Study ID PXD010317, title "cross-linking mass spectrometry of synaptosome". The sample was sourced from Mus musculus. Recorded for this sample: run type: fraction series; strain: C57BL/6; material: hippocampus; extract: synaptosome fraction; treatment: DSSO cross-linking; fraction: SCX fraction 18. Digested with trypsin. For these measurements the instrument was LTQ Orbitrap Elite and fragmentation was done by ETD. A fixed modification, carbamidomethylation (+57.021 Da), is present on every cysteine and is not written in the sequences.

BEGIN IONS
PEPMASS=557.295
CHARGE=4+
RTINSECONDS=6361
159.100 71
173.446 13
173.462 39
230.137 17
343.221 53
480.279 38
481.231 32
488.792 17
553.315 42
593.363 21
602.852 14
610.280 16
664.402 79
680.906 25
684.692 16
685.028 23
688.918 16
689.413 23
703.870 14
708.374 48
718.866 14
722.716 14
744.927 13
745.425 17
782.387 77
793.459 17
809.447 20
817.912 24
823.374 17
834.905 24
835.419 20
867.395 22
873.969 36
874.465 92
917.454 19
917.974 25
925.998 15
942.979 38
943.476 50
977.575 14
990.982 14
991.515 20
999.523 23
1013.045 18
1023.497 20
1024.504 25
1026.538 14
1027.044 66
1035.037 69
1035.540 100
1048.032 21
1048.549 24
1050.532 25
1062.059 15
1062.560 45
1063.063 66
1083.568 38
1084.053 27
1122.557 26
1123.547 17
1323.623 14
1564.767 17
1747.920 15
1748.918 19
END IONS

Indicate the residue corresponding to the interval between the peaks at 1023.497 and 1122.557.
A difference of 99.060 is observed; it matches valine (V), residue mass 99.068.

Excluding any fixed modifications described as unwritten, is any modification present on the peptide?
No modifications to list.

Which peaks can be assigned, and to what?
159.100: z1 +R; 230.137: z2 +A; 343.221: z3 +L; 480.279: z4 +H; 593.363: z5 +I; 664.402: z6 +A; 488.792: z9^2 +ALQ; 553.315: z10^2 +E; 602.852: z11^2 +V; 680.906: z12^2 +R; 744.927: z13^2 +Q; 809.447: z14^2 +E; 873.969: z15^2 +E; 1026.538: z18^2 +AFS; 684.692: z18^3; 1062.059: z19^2 +A; 708.374: z19^3; 610.280: c6; 867.395: c8 +EQ; 1023.497: c9 +R; 1122.557: c10 +V; 782.387: c14^2; 817.912: c15^2 +A; 942.979: c17^2 +IH; 999.523: c18^2 +L; 1035.037: c19^2 +A; 685.028: z18^3 13C; 745.425: z13^2 13C; 943.476: c17^2 13C; 1024.504: c9 13C; 1035.540: c19^2 13C

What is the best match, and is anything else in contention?
SAAFSEEQRVEALQAIHLAR
How sure: 99%

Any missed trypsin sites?
The missed-cleavage count is 1, with no cut after R9.

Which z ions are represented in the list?
z1, z2, z3, z4, z5, z6, z9, z10, z11, z12, z13, z14, z15, z18 and z19.

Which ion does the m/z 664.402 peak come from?
m/z 664.402, ion z6, the last 6 residues (AIHLAR), charge 1+.

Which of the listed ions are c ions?
c6, c8, c9, c10, c14, c15, c17, c18 and c19.